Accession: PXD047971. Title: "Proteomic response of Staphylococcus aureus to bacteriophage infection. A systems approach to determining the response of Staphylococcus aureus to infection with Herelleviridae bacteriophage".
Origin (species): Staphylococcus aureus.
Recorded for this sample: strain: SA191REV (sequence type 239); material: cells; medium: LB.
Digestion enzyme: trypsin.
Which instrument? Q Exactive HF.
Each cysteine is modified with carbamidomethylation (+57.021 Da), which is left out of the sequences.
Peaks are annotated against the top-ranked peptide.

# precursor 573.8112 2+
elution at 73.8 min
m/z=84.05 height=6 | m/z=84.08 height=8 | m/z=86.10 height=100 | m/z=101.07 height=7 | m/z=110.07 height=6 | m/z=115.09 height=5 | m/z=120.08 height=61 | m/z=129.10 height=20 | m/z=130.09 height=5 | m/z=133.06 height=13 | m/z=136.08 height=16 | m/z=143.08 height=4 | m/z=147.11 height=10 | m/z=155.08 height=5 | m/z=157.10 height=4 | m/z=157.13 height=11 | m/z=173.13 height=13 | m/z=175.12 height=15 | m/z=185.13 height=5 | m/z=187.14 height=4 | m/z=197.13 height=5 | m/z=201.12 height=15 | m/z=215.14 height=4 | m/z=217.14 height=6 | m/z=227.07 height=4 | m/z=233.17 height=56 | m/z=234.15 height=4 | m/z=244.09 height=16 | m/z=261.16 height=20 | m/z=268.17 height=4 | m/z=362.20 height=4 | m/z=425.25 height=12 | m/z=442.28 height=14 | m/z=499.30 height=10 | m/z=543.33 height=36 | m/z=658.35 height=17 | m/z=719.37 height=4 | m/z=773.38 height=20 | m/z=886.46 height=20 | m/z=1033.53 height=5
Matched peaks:
* 86.10 = immonium L/I
* 120.08 = immonium F
* 155.08 = internal PG
* 175.12 = y1
* 233.17 = a2
* 261.16 = b2
* 268.17 = internal PGI
* 425.25 = y4-17
* 442.28 = y4
* 543.33 = y5
* 658.35 = y6
* 773.38 = y7
* 886.46 = y8
* 1033.53 = y9
Likeliest peptide: IFIDDTPGIR
Probability correct: 99%
PTMs: none | Formula: C52H83N13O16 | Observed mass: 1145.608 Da | Order taken from the database: P7-I9